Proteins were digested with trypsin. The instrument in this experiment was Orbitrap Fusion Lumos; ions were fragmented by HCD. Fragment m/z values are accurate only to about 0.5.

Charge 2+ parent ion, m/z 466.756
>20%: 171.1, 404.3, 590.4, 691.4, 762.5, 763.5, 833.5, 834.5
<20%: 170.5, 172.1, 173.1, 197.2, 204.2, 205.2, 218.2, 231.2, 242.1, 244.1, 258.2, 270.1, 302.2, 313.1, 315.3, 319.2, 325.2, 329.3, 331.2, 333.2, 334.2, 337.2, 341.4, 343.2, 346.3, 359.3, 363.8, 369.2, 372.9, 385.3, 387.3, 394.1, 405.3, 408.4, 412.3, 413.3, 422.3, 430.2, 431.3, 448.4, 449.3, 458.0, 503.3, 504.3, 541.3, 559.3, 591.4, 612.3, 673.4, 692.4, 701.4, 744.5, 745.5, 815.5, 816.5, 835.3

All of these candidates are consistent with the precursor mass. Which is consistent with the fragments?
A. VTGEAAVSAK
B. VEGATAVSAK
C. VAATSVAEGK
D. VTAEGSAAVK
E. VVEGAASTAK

It's C: VAATSVAEGK.

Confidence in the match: 99%
Peak assignments: 171.1 b2 | 204.2 y2 | 242.1 b3 | 325.2 b4-H2O | 333.2 y3 | 343.2 b4 | 372.9 y8-H2O²⁺ | 387.3 y4-NH3 | 404.3 y4 | 405.3 y4 13C | 412.3 b5-H2O | 430.2 b5 | 503.3 y5 | 590.4 y6 | 591.4 y6 13C | 673.4 y7-H2O | 691.4 y7 | 692.4 y7 13C | 701.4 a8 | 744.5 y8-H2O | 762.5 y8 | 763.5 y8 13C | 815.5 y9-H2O | 833.5 y9 | 834.5 y9 13C